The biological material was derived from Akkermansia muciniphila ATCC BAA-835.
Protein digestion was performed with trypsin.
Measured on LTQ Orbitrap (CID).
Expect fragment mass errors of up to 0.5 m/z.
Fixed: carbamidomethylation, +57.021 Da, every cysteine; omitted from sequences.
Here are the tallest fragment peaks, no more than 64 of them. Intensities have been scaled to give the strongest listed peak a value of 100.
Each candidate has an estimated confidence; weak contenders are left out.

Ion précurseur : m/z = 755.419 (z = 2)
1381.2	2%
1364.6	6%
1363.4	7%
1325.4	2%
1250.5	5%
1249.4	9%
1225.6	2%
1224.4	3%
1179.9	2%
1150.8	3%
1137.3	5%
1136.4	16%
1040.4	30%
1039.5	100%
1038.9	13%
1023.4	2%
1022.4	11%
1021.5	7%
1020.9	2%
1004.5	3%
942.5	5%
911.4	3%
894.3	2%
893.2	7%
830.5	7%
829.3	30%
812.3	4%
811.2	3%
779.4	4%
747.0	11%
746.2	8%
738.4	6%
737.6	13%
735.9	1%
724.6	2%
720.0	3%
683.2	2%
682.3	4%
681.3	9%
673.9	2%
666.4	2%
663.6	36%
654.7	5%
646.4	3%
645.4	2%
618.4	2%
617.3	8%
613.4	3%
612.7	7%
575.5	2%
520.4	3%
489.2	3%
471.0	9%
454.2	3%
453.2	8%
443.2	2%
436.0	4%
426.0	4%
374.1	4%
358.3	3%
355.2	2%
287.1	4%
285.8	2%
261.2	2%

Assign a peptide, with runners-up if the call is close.
ALTGQPLPDKDLNK
Estimated confidence: 99%

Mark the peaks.
374.1 = y3+; 443.2 = a5+; 453.2 = b5-H2O+; 471.0 = b5+; 489.2 = y4+; 612.7 = y11++; 617.3 = y5+; 618.4 = y5+ M+1; 663.6 = y12++; 681.3 = b7+; 682.3 = b7+ M+1; 720.0 = y13++; 746.2 = precursor-H2O++; 811.2 = y7-H2O+; 812.3 = y7-NH3+; 829.3 = y7+; 893.2 = b9+; 894.3 = b9+ M+1; 942.5 = y8+; 1004.5 = b10-NH3+; 1022.4 = y9-NH3+; 1023.4 = y9-NH3+ M+1; 1039.5 = y9+; 1040.4 = y9+ M+1; 1136.4 = b11+; 1137.3 = b11+ M+1; 1224.4 = y11+; 1249.4 = b12+; 1250.5 = b12+ M+1; 1363.4 = b13+; 1364.6 = b13+ M+1

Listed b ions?
b5, b7, b9, b11, b12 and b13.

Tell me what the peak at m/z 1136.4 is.
The ion b11+ gives the peak at m/z 1136.4; it corresponds to the first 11 residues (ALTGQPLPDKD), charge 1+.

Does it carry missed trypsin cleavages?
1 skipped, after K10.

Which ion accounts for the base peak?
The peak at m/z 1039.5 is y9+: the last 9 residues (PLPDKDLNK), charge 1+.